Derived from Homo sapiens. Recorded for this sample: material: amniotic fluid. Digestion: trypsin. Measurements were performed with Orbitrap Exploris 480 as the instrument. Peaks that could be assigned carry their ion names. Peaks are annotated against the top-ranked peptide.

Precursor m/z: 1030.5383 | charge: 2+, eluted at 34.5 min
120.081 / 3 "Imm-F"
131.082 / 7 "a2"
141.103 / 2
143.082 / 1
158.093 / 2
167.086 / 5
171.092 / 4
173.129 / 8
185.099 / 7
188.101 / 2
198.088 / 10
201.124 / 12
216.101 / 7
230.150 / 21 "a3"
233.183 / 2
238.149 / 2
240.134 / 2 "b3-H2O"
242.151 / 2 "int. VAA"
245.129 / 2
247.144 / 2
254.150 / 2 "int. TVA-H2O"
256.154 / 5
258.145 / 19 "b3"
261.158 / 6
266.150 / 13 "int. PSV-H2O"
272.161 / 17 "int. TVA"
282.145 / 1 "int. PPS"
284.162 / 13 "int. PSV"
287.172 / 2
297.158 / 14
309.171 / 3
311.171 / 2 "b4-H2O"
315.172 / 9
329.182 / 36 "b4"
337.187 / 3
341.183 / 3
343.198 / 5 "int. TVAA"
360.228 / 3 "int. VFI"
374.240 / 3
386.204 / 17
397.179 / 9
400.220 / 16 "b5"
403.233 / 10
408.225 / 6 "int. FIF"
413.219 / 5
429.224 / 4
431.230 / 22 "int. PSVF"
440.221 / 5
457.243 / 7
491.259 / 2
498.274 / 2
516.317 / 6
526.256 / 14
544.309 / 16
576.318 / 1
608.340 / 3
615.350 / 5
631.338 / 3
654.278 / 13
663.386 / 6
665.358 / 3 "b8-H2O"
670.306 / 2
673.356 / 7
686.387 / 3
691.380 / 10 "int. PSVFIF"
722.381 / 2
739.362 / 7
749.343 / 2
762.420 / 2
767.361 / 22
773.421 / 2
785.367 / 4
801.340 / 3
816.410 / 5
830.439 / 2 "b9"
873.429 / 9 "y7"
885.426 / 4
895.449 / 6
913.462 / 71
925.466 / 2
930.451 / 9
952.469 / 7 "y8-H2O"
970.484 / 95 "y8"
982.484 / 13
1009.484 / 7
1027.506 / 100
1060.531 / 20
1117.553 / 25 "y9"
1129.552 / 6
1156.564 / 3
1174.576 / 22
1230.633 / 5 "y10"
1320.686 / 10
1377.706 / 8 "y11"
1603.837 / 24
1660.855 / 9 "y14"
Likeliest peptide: GTVAAPSVFIFPPSDE(cam)QLK 20%; else GTVAAPSVFIFPPSD(cam)EQLK 15%; else anything else 65%
The peaks do not settle the modification site.